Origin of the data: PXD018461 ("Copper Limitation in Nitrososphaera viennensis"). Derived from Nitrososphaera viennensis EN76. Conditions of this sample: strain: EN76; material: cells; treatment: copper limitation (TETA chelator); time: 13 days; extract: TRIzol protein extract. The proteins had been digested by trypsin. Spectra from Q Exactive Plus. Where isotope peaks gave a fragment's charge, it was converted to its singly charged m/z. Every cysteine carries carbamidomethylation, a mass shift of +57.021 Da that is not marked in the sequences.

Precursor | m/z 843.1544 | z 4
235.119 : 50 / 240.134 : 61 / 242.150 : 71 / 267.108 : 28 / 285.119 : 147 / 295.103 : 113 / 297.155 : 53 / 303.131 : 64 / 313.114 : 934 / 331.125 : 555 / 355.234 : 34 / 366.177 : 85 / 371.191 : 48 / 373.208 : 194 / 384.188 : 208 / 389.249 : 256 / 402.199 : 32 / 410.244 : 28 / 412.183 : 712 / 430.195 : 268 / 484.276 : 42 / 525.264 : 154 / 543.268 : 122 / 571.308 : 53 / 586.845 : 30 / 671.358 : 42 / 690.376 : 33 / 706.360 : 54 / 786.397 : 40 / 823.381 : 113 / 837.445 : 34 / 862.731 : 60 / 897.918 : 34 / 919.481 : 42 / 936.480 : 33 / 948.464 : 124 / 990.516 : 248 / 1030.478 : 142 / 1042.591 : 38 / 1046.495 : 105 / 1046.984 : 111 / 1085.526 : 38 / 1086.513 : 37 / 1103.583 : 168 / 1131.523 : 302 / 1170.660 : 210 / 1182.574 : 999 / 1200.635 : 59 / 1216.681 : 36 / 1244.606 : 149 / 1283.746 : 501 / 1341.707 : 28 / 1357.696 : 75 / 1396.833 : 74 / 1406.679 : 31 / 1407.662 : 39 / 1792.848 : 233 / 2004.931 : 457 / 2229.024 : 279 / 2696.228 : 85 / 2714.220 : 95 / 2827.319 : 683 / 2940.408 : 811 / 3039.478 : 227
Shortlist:
1) DGGTVIIQELDHSPDSWLSHPHEESVDTLR (99%)
Calculated monoisotopic mass: 3368.5909 Da
Precursor mass error: -0.7 ppm
Source protein: Putative methyltransferase (NVIE_026460, A0A060HP86)
Residues: 151-180
Taxon: Nitrososphaera viennensis
Neutral mass: 3368.588 Da
Ion assignments:
y3: 389.249
y6: 690.376
y8: 948.464
y9: 1085.526
y10: 1182.574
y12: 1406.679
y15: 1792.848
y17: 2004.931
y18^2+: 1046.495
y19: 2229.024
y22^3+: 862.731
y23: 2714.220
y24: 2827.319
y25: 2940.408
y26: 3039.478
b4: 331.125
b5: 430.195
b6: 543.268
y23-18: 2696.228
b4-18: 313.114
b5-18: 412.183
b6-18: 525.264
a4: 303.131
a5: 402.199
int(HP): 235.119
int(IQ): 242.150
int(HE): 267.108
int(IIQ): 355.234
int(LDH): 366.177
int(IQE): 371.191
int(IIQE): 484.276